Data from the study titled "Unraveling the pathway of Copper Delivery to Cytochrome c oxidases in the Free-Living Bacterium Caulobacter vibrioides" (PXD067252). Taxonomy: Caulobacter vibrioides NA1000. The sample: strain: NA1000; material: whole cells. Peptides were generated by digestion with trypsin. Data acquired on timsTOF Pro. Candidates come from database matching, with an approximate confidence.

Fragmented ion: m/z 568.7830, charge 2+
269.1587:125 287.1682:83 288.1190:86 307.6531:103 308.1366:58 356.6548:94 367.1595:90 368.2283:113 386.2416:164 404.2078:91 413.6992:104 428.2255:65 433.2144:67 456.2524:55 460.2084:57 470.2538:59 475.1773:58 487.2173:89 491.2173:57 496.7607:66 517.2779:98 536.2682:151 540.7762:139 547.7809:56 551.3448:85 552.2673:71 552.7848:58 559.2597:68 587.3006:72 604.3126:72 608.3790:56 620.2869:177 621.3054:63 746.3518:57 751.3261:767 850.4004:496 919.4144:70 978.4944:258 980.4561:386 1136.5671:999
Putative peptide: GTKVMSEADAK [99%]
Modified residues: none; Formula: C46H81N13O18S; Intensity explained: 48%; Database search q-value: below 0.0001; Species: Caulobacter vibrioides; Neutral mass: 1135.551 Da
Labelled peaks: {"269.1587": "b3-H2O", "287.1682": "b3", "288.1190": "internal-SEA", "367.1595": "y7-H2O++", "368.2283": "b4-H2O", "386.2416": "b4", "404.2078": "y4", "460.2084": "b9++", "487.2173": "b10-NH3++", "517.2779": "b5", "604.3126": "b6", "620.2869": "y6", "751.3261": "y7", "850.4004": "y8", "919.4144": "b9", "978.4944": "y9"}